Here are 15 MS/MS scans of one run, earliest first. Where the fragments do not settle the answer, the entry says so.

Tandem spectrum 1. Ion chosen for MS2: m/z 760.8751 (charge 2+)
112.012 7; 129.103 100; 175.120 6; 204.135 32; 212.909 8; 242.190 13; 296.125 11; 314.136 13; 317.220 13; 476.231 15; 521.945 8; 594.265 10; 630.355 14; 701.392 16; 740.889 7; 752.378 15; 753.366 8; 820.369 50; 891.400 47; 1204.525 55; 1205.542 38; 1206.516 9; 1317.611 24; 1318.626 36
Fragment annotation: 204.135 is y2, 242.190 is internal LK, 296.125 is internal PSE-H2O, 314.136 is internal PSE, 317.220 is y3, 476.231 is b4, 630.355 is y6, 701.392 is y7, 820.369 is b8, 891.400 is b9, 1204.525 is b12, 1317.611 is b13, 1318.626 is b13 isotope
Candidate: RFGDASADAPSELKG
Chance of being right: 0.90
Observed mass: 1519.736 Da

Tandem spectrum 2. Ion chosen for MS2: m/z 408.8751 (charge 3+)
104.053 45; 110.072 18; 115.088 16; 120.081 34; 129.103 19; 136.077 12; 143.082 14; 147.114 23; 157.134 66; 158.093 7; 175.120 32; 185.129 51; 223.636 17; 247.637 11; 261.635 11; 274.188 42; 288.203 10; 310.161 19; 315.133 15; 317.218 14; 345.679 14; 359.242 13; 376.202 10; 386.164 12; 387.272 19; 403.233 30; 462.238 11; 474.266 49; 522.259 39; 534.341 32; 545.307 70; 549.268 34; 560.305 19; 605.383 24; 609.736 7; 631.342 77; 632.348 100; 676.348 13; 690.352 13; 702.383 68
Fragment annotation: 104.053 is immonium M, 136.077 is immonium Y, 158.093 is y1-NH3, 175.120 is y1, 274.188 is y2, 403.233 is y3, 474.266 is y4, 545.307 is y5, 549.268 is b5, 676.348 is y6
Candidate: DKYAAMAAEVR
Chance of being right: 0.99
Observed mass: 1223.603 Da
Likely also present: HRPMPAFIVR (3+), giving 387.272 is y3, 522.259 is b4, 534.341 is y4, 605.383 is y5, 690.352 is b6

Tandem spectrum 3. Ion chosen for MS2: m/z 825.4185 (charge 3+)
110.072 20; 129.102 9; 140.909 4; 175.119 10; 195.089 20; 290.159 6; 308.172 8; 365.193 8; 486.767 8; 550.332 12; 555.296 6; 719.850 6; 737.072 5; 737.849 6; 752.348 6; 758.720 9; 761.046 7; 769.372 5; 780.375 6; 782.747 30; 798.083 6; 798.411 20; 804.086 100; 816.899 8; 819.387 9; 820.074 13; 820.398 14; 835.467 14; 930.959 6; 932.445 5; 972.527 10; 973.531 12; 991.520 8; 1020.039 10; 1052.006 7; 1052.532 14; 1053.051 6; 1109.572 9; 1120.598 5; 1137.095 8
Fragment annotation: 110.072 is immonium H, 175.119 is y1, 195.089 is b2, 290.159 is b3-H2O, 308.172 is b3, 365.193 is b4, 486.767 is y8++, 550.332 is y4, 555.296 is y9++, 835.467 is y7, 972.527 is y8, 973.531 is y8 isotope
Candidate: HGLGPM(+15.99)PM(+15.99)RDQLHHGLDLYVR
Chance of being right: 0.90
Observed mass: 2473.234 Da

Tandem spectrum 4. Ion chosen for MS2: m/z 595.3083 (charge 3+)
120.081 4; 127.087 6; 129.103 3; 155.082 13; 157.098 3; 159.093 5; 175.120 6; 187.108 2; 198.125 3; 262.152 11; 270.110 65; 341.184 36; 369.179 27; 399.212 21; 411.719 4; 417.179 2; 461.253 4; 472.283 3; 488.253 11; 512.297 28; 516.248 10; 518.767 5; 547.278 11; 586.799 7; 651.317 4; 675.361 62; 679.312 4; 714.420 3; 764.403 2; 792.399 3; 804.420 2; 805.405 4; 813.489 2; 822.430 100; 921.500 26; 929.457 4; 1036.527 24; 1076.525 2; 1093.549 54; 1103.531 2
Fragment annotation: 129.103 is y1-H2O, 157.098 is a2, 159.093 is immonium W, 472.283 is y4, 714.420 is y6, 813.489 is y7
Candidate: SPWGEEVWVNKPEVK
Chance of being right: 0.60
Observed mass: 1782.903 Da

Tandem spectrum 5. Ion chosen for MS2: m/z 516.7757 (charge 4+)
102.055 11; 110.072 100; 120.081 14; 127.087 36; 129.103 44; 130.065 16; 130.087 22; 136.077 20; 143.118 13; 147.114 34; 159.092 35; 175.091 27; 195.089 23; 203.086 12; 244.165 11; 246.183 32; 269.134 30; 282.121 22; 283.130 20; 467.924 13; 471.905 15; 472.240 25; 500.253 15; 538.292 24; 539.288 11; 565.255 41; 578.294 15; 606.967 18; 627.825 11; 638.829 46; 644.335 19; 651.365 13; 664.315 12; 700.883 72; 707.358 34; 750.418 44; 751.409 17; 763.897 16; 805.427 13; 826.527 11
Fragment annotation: 102.055 is immonium E, 110.072 is immonium H, 129.103 is y1-H2O, 130.087 is y1-NH3, 136.077 is immonium Y, 147.114 is y1, 159.092 is immonium W, 195.089 is b2, 246.183 is y2, 282.121 is b3, 283.130 is b5++, 471.905 is b12+++, 472.240 is b12+++ isotope, 500.253 is y8-NH3++, 538.292 is y4, 565.255 is b5, 606.967 is b15+++, 638.829 is b11++, 644.335 is y10++, 651.365 is y5, 664.315 is b6, 700.883 is y11++, 707.358 is b12++, 750.418 is y12++, 763.897 is b13++
Candidate: HGSPWVIDRVEHLYEVK
Chance of being right: 0.99
Observed mass: 2063.074 Da

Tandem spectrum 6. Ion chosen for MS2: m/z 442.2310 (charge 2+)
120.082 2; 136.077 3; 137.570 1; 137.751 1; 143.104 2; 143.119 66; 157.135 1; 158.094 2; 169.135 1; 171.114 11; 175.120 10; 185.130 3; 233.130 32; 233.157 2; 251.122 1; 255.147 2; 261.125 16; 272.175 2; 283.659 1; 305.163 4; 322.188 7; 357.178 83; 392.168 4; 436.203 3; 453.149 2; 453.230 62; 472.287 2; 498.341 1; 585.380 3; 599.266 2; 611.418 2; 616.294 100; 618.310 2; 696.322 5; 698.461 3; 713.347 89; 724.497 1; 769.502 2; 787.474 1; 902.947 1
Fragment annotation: 120.082 is immonium F, 136.077 is immonium Y, 143.119 is a2, 158.094 is y1-NH3, 171.114 is b2, 175.120 is y1, 233.130 is internal PY-CO, 261.125 is internal PY, 305.163 is y2-NH3, 322.188 is y2, 357.178 is y5++, 392.168 is internal PYM, 436.203 is y3-NH3, 453.230 is y3, 599.266 is y4-NH3, 616.294 is y4, 696.322 is y5-NH3, 713.347 is y5
Candidate: GLPYMFR
Chance of being right: 0.99
Observed mass: 882.447 Da

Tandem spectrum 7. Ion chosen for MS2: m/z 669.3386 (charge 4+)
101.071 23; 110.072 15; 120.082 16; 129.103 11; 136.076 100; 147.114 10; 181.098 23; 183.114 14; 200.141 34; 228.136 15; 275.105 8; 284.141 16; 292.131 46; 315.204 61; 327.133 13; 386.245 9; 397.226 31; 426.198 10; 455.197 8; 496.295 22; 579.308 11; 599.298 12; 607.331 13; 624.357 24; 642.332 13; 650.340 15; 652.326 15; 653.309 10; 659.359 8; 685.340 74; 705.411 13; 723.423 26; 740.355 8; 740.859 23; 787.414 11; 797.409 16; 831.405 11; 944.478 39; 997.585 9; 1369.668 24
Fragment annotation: 101.071 is a1, 110.072 is immonium H, 120.082 is immonium F, 129.103 is y1-H2O, 136.076 is immonium Y, 147.114 is y1, 200.141 is a2, 228.136 is b2, 284.141 is internal PW, 292.131 is internal YQ, 327.133 is internal PDN, 397.226 is internal PWL, 426.198 is internal PDNV, 455.197 is internal YQY, 496.295 is internal VPWL, 607.331 is b5-NH3, 624.357 is b5, 650.340 is y6, 659.359 is internal PWLVY, 685.340 is y12++, 705.411 is b6-H2O, 723.423 is b6, 740.859 is y13-NH3++, 787.414 is internal PWLVYQ, 797.409 is y7, 944.478 is y8, 1369.668 is y12
Candidate: QVPWLVYQYQPDNVFFSHAAHK
Chance of being right: 0.90
Observed mass: 2673.325 Da

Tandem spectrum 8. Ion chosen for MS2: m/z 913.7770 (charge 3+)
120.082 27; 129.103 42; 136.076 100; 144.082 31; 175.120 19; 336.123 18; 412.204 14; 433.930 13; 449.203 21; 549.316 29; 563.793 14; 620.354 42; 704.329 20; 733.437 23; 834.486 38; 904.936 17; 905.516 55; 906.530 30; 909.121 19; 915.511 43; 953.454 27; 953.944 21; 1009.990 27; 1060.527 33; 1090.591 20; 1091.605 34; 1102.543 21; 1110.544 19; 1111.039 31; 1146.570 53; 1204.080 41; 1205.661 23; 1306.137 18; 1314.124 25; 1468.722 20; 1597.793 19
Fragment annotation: 120.082 is immonium F, 136.076 is immonium Y, 175.120 is y1, 336.123 is internal GYD, 449.203 is b4, 549.316 is y4, 620.354 is y5, 704.329 is b7-H2O, 733.437 is y6, 834.486 is y7, 905.516 is y8, 1090.591 is y10, 1110.544 is y20++, 1111.039 is y20++ isotope
Candidate: LGYDATTLGNHEFDDGQATLANFIR
Chance of being right: 0.90
Observed mass: 2738.309 Da

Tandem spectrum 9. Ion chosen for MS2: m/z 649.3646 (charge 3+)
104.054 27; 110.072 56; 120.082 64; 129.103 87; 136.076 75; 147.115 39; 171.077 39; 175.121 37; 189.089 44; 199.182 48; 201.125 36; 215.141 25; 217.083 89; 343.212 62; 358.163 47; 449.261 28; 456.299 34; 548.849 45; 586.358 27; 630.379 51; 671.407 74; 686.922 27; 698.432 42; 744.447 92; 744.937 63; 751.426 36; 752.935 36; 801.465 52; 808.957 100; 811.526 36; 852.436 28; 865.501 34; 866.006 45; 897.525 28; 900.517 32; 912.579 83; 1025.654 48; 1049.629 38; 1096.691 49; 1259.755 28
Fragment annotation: 136.076 is immonium Y, 175.121 is y1, 189.089 is a2, 215.141 is internal LT, 217.083 is b2, 343.212 is y3, 358.163 is internal DIE, 456.299 is y4, 548.849 is y10++, 630.379 is y11++, 686.922 is y12++, 698.432 is y6, 744.447 is y13++, 808.957 is y14++, 811.526 is y7, 865.501 is y15++, 866.006 is y15++ isotope, 912.579 is y8, 1025.654 is y9, 1096.691 is y10, 1259.755 is y11
Candidate: TDIEDLYALTLNKLPAR
Chance of being right: 0.99
Observed mass: 1945.072 Da

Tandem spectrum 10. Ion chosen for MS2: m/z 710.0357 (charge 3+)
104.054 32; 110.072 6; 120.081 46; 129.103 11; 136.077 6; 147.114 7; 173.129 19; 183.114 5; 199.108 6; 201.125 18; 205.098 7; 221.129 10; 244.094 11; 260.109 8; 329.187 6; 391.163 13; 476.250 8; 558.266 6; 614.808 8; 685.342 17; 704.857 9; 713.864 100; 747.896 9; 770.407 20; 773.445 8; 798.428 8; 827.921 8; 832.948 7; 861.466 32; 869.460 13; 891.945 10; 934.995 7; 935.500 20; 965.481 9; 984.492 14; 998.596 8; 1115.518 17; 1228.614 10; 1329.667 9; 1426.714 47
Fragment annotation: 104.054 is immonium M, 120.081 is immonium F, 129.103 is y1-H2O, 147.114 is y1, 260.109 is b3, 747.896 is y13++, 773.445 is y7, 832.948 is y15++, 861.466 is y16++, 934.995 is y17++, 998.596 is y9
Candidate: AGMFGGIFDFSPKPDTVTLK
Chance of being right: 0.90
Observed mass: 2127.085 Da
Likely also present: VTFGADIPTLMDALGHSTQR (3+), giving 201.125 is b2, 476.250 is b5, 685.342 is y6, 798.428 is y7, 869.460 is y8, 984.492 is y9, 1228.614 is y11, 1329.667 is y12, 1426.714 is y13

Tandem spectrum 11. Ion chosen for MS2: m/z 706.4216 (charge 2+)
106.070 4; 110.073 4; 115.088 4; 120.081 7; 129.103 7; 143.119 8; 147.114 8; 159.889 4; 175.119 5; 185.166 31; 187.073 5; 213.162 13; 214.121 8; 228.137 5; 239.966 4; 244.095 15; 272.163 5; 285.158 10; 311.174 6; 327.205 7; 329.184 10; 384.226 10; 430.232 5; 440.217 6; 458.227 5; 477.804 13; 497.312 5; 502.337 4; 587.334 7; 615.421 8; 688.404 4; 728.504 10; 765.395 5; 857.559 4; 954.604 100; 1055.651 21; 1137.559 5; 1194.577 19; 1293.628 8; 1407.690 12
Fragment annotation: 175.119 is y1, 187.073 is b2, 244.095 is b3, 272.163 is internal GLT, 430.232 is a5, 440.217 is b5-H2O, 458.227 is b5, 477.804 is y8++, 502.337 is y4, 615.421 is y5, 728.504 is y6, 857.559 is y7, 954.604 is y8, 1055.651 is y9
Candidate: ADGLTPELLTILR
Chance of being right: 0.90
Observed mass: 1410.829 Da
Likely also present: IVGGVAVINVGAATETEMKEK (3+), giving 147.114 is y1, 213.162 is b2, 327.205 is b4, 497.312 is b6, 1194.577 is y11, 1407.690 is y13

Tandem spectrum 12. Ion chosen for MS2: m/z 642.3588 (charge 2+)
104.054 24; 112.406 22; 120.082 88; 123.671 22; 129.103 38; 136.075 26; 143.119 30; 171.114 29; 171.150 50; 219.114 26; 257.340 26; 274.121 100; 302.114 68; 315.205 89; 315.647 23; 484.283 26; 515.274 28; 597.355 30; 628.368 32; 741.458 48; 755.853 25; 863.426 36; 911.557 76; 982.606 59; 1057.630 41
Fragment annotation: 129.103 is y1-H2O, 143.119 is internal GL-CO, 171.114 is internal GL, 274.121 is a2, 302.114 is b2, 315.205 is y3, 628.368 is y6, 741.458 is y7, 911.557 is y9, 982.606 is y10
Candidate: DWAGLLAELPAK
Chance of being right: 0.90
Observed mass: 1282.703 Da

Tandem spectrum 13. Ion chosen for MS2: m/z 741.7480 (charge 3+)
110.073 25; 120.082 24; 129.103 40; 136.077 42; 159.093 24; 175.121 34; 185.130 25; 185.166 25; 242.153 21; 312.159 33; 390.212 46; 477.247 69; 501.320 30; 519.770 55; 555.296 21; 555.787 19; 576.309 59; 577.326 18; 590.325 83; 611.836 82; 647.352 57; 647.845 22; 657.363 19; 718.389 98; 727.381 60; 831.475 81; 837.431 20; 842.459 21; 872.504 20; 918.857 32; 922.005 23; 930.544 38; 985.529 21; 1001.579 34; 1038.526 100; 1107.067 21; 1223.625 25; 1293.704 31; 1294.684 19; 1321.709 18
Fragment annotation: 110.073 is immonium H, 136.077 is immonium Y, 175.121 is y1, 185.130 is internal IA, 242.153 is internal LQ, 312.159 is internal PVD, 390.212 is y4, 477.247 is y5, 519.770 is b9++, 576.309 is b10++, 590.325 is y6, 611.836 is b11++, 647.352 is b12++, 718.389 is y7, 727.381 is b6, 831.475 is y8, 930.544 is y9, 1001.579 is y10, 1038.526 is b9, 1293.704 is b12
Candidate: AYLHEIPVDIAAVLQLSGGTR
Chance of being right: 0.99
Observed mass: 2222.222 Da

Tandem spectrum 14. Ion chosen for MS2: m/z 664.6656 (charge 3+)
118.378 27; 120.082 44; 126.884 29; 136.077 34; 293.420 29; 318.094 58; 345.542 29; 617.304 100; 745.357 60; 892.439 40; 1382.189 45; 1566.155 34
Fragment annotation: 120.082 is immonium F, 318.094 is b3, 617.304 is y6, 745.357 is y7, 892.439 is y8
Candidate: SDDILDVVAATFQGGEQAR
Chance of being right: 0.60
Observed mass: 1990.975 Da

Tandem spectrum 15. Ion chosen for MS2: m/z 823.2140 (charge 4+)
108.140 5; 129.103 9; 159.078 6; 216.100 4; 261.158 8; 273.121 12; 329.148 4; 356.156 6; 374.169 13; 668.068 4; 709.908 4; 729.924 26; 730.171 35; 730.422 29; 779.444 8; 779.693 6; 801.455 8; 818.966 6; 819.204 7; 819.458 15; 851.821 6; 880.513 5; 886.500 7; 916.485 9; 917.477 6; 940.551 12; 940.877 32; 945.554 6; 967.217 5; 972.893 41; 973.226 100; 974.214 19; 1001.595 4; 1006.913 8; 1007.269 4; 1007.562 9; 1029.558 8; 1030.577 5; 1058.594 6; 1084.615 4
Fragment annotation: 129.103 is y1-H2O, 159.078 is b2, 261.158 is y3, 273.121 is b3, 356.156 is b4-H2O, 374.169 is b4, 801.455 is y9, 818.966 is prec-NH3++++, 916.485 is y10, 940.551 is y28+++, 940.877 is y28+++ isotope, 972.893 is y29+++, 973.226 is y29+++ isotope, 1029.558 is y11, 1058.594 is b21-NH3++
Candidate: TGNTPPAVVLIVDRTDAAVLEKIDGELAAVGGK
Chance of being right: 0.90
Observed mass: 3288.827 Da

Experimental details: Experimental condition: material: cells; genotype: wild type; treatment: electron donor: methanol; dose: 20 mM; medium: sulfate basal medium with cobalt and vitamin B12; time: mid-exponential phase. Proteolysis: trypsin. Acquisition details: instrument Orbitrap Exploris 480, fragmentation HCD.